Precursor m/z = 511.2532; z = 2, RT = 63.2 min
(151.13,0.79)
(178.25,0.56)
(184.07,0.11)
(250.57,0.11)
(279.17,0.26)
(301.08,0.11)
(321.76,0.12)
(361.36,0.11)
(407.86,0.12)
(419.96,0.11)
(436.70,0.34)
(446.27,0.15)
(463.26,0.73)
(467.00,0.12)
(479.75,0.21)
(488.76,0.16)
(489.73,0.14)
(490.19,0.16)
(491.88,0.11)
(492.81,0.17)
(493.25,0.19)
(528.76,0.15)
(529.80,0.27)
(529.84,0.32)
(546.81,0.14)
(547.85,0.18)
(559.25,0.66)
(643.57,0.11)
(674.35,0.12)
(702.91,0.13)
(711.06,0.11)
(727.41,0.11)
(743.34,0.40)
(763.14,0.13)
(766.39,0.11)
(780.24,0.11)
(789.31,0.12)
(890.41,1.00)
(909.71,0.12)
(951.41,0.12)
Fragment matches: 279.17: y2, 463.26: y4, 559.25: b5, 674.35: y6, 743.34: b7, 890.41: b8
Suggested sequence: SPYPNPSFL
Confidence: probable
Other candidates: none found
Molecular formula: C49H68N10O14; Mass error: +0.2 ppm; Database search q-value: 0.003; Order not fixed by the main ion series: S1-Y3, P4-N5, P6-S7

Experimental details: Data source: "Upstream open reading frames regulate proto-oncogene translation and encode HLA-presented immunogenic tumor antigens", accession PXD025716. Taxonomy: Homo sapiens. Sample details: material: CD34-enriched hematopoietic progenitor cells from mobilized blood; clinical group: benign (no hematological malignancy); extract: HLA class I peptides (W6/32 immunoaffinity); method: nano-LC-MS/MS, Orbitrap Fusion Lumos, CID, positive. Data were acquired on peptides that had not been treated with a protease. The fragments were produced by CID.